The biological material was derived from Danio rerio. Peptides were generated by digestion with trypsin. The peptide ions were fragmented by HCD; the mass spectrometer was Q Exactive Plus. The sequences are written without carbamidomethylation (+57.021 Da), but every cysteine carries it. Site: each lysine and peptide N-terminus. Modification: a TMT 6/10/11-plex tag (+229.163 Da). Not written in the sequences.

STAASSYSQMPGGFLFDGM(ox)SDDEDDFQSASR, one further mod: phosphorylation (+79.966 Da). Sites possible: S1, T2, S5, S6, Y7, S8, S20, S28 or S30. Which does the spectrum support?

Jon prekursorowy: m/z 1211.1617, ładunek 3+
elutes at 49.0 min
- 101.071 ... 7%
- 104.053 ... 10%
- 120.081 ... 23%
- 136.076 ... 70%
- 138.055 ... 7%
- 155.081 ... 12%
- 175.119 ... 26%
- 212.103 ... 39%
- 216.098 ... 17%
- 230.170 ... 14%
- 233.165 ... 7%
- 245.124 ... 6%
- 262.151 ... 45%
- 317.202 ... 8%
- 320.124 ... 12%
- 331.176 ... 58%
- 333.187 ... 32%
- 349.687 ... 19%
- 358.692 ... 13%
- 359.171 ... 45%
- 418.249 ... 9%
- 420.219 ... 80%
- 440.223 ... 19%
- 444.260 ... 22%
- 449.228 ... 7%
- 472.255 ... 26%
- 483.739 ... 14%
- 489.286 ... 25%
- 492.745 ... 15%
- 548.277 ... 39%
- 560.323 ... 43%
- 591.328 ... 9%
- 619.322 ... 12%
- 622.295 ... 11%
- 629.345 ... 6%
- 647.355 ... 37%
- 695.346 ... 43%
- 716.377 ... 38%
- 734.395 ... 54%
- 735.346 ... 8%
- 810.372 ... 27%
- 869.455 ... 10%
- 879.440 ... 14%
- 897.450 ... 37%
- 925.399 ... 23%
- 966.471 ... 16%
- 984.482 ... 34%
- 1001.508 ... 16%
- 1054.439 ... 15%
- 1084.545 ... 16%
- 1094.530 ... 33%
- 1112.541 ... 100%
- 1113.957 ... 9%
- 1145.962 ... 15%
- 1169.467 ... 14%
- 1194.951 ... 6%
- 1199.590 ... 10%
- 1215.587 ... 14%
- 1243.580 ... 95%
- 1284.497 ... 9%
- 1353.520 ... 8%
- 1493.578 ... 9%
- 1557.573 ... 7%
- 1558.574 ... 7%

When tested against y(4) at 420.219, y(5) at 548.277 and y(6) at 695.346, the placement at S20 holds and the placement at S28 does not. Agreement with y(2) at 262.151, y(4) at 420.219 and y(6) at 695.346 is found for S20 but not for S30. When tested against b(8) at 984.482, b(9) at 1112.541 and b(10) at 1243.580, the placement at S20 holds and the placement at S8 does not. The site of modification is S20; the peptide is STAASSYSQMPGGFLFDGM(ox)S(ph)DDEDDFQSASR.

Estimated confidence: confident
Peak assignments:
101.071 immonium Q
104.053 immonium M
120.081 immonium F
136.076 immonium Y
155.081 internal PG
175.119 y(1)
212.103 internal PGG
216.098 internal SQ
230.170 cleaved tag
245.124 y(2)-NH3
262.151 y(2)
317.202 b(1)
320.124 internal FDG
333.187 y(3)
359.171 internal PGGF
418.249 b(2)
420.219 y(4)
472.255 internal PGGFL
489.286 b(3)
548.277 y(5)
560.323 b(4)
619.322 internal PGGFLF
629.345 b(5)-H2O
647.355 b(5)
695.346 y(6)
716.377 b(6)-H2O
810.372 y(7)
869.455 a(7)
879.440 b(7)-H2O
897.450 b(7)
925.399 y(8)
966.471 b(8)-H2O
984.482 b(8)
1054.439 y(9)
1084.545 a(9)
1094.530 b(9)-H2O
1112.541 b(9)
1145.962 y(21)-H3PO4^2+
1169.467 y(10)
1194.951 y(21)^2+
1215.587 a(10)
1243.580 b(10)
1284.497 y(11)
1353.520 y(12)-H3PO4
1557.573 y(14)-H3PO4
1558.574 y(14)-H3PO4 13C